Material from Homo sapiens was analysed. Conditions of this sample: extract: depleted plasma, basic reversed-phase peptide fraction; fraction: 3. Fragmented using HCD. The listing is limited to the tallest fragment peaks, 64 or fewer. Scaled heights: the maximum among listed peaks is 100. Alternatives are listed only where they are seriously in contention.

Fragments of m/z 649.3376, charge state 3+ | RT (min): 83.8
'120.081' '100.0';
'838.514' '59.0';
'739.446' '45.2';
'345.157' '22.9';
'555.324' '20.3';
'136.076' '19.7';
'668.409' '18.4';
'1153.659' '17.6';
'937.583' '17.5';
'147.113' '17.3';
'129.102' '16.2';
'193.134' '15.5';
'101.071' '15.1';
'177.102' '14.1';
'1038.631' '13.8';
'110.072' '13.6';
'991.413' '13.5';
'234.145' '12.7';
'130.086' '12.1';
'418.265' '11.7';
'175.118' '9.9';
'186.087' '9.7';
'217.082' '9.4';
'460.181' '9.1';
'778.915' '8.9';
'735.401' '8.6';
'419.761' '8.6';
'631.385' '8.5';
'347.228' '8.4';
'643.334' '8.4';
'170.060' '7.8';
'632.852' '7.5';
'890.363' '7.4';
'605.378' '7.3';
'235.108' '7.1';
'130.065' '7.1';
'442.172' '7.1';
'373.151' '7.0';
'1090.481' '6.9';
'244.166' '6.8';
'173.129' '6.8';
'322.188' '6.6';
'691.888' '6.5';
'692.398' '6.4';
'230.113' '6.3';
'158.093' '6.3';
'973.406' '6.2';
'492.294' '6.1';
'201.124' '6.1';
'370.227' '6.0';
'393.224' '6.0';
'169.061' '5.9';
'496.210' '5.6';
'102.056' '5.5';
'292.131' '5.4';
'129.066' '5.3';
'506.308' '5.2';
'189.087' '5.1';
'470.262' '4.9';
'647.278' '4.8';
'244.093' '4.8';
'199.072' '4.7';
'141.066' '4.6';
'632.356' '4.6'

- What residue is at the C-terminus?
  Lysine (K).

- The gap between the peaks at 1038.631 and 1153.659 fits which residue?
  The two peaks differ by 115.028; this matches aspartate (D), residue mass 115.027.

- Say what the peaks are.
  147.113 y1; 234.145 y2; 347.228 y3; 418.265 y4; 555.324 y5; 668.409 y6; 739.446 y7; 370.227 y7^2+; 838.514 y8; 419.761 y8^2+; 937.583 y9; 1038.631 y10; 1153.659 y11; 691.888 y13^2+; 735.401 y14^2+; 778.915 y15^2+; 186.087 b2; 129.102 y1-H2O; 130.086 y1-NH3; 201.124 y4-NH3^2+; 632.356 y12-H2O^2+; 632.852 y12-NH3^2+; 169.061 b2-NH3; 373.151 b4-NH3; 460.181 b5-NH3; 647.278 b7-H2O; 890.363 b9-H2O; 991.413 b10-H2O; 1090.481 b11-H2O; 101.071 a1; 158.093 a2; 643.334 prec-H2O^3+; 189.087 int. ST; 199.072 int. DT-H2O; 217.082 int. DT; 230.113 int. TQ; 235.108 int. FS; 244.093 int. QD; 292.131 int. GFS; 322.188 int. ALH; 393.224 int. ALHA; 110.072 immonium H; 120.081 immonium F

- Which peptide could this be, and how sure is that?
  - QGGFSSTQDTVVALHALSK, probability 0.99

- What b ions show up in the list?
  b2.

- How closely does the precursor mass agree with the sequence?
  The error is +0.2 ppm, given a calculated m/z of 649.3374.

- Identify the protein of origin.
  Alpha-2-macroglobulin (A2M, P01023), residues 1245 to 1263.

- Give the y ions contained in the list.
  y1, y2, y3, y4, y5, y6, y7, y8, y9, y10, y11, y13, y14 and y15.